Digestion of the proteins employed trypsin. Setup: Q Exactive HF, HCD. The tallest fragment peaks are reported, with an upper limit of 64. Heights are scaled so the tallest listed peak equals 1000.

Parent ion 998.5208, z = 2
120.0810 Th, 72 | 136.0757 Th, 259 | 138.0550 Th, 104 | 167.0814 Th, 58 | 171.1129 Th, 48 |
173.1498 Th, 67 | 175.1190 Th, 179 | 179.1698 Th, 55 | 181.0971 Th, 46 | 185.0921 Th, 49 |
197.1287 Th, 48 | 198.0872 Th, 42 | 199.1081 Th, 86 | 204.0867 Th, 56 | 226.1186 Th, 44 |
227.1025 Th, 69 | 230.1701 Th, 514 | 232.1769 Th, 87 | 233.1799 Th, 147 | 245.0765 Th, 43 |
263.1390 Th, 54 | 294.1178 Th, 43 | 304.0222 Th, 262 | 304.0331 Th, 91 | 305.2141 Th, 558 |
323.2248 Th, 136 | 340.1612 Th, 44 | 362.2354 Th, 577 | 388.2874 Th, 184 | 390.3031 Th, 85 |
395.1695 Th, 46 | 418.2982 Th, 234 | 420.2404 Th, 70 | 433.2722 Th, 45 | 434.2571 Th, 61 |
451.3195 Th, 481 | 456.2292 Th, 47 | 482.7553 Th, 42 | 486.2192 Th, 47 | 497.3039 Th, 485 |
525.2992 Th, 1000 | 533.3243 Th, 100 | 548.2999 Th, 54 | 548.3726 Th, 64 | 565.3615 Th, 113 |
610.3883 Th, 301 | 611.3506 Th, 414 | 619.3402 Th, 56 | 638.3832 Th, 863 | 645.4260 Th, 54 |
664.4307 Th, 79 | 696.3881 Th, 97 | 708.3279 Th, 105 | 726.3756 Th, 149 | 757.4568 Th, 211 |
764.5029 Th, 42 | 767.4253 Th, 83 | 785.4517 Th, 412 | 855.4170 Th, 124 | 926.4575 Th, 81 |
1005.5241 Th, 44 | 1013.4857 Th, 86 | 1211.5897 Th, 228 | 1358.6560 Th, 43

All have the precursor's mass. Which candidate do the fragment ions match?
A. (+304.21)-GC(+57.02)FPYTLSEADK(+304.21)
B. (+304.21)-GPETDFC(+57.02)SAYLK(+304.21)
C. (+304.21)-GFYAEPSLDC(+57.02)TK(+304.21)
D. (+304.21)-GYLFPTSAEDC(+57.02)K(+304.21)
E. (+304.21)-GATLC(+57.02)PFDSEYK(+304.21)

Option D, (+304.21)-GYLFPTSAEDC(+57.02)K(+304.21).

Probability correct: 0.99
Peak identities:
451.3195  y1 +K(+304.21)
611.3506  y2 +C(+57.02)
726.3756  y3 +D
855.4170  y4 +E
926.4575  y5 +A
1013.4857  y6 +S
1211.5897  y8 +PT
1358.6560  y9 +F
362.2354  b1 +(+304.21)-G
525.2992  b2 +Y
638.3832  b3 +L
785.4517  b4 +F
497.3039  a2
610.3883  a3
757.4568  a4
171.1129  internal PT-CO
181.0971  internal PT-H2O
199.1081  internal PT
245.0765  internal ED
486.2192  internal PTSAE
120.0810  Imm-F
136.0757  Imm-Y
305.2141  whole tag